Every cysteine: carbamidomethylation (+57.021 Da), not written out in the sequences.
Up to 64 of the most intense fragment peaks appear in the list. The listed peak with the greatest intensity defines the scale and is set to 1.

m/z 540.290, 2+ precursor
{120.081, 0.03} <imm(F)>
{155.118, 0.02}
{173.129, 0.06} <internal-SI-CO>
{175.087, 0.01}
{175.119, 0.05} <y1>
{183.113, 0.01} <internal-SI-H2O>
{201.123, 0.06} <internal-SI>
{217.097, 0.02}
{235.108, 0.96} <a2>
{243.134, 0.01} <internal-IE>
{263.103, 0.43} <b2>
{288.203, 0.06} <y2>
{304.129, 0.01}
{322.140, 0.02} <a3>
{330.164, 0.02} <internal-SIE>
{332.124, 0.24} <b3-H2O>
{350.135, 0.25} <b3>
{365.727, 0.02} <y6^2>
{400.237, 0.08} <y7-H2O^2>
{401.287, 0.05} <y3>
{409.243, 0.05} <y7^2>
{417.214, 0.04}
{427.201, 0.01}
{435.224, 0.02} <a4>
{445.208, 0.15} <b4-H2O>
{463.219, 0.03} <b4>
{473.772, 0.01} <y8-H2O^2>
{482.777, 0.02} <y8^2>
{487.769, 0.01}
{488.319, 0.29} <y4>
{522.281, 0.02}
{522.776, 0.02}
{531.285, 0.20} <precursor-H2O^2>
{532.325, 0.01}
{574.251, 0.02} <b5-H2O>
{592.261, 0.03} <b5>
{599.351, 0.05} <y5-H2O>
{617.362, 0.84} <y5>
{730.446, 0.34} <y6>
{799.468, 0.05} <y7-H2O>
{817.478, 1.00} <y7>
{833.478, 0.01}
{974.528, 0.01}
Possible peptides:
1. DFSIESLLR | very high
Formula: C48H78N12O16
Bond coverage: 8 of 8
Neutral mass: 1078.565 Da
Residues whose order the peaks leave open: none

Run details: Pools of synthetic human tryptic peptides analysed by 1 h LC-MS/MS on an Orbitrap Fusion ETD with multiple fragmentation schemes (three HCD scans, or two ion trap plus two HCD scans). Conditions of this sample: run type: standard. MS/MS fragmentation: HCD. These are synthetic peptides, not a digest.